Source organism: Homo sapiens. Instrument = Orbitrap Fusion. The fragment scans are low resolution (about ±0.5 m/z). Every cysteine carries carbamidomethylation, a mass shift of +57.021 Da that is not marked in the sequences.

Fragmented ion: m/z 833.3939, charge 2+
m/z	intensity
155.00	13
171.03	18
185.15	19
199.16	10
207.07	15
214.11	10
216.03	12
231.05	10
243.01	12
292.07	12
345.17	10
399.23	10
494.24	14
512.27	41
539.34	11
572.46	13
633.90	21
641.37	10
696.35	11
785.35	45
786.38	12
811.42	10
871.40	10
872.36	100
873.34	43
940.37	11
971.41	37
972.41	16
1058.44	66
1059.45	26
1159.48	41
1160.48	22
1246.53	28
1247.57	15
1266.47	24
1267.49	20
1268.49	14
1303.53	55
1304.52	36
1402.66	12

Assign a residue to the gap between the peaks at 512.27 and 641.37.
Here the gap is 129.10, a match for glutamate (E) with its residue mass of 129.04.

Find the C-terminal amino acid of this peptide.
Arginine, i.e. R.

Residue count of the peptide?
17 residues.

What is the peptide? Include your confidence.
GASFGSTSVSGSEPVMR(+10) [near certain, 99%]

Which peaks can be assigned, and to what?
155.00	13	?
171.03	18	?
185.15	19	y1
199.16	10	?
207.07	15	?
214.11	10	?
216.03	12	b3
231.05	10	?
243.01	12	?
292.07	12	?
345.17	10	b4-H2O
399.23	10	?
494.24	14	y4-H2O
512.27	41	y4
539.34	11	?
572.46	13	?
633.90	21	?
641.37	10	y5
696.35	11	?
785.35	45	y7
786.38	12	y7 M+1
811.42	10	?
871.40	10	?
872.36	100	y8
873.34	43	y8 M+1
940.37	11	?
971.41	37	y9
972.41	16	y9 M+1
1058.44	66	y10
1059.45	26	y10 M+1
1159.48	41	y11
1160.48	22	y11 M+1
1246.53	28	y12
1247.57	15	y12 M+1
1266.47	24	?
1267.49	20	?
1268.49	14	?
1303.53	55	y13
1304.52	36	y13 M+1
1402.66	12	?

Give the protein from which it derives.
Stonin-2 (STON2, Q8WXE9), residues 760 to 776.

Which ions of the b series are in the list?
b3.

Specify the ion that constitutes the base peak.
m/z 872.36: y8, the last 8 residues (SGSEPVMR), charge 1+.

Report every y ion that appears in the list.
y1, y4, y5, y7, y8, y9, y10, y11, y12 and y13.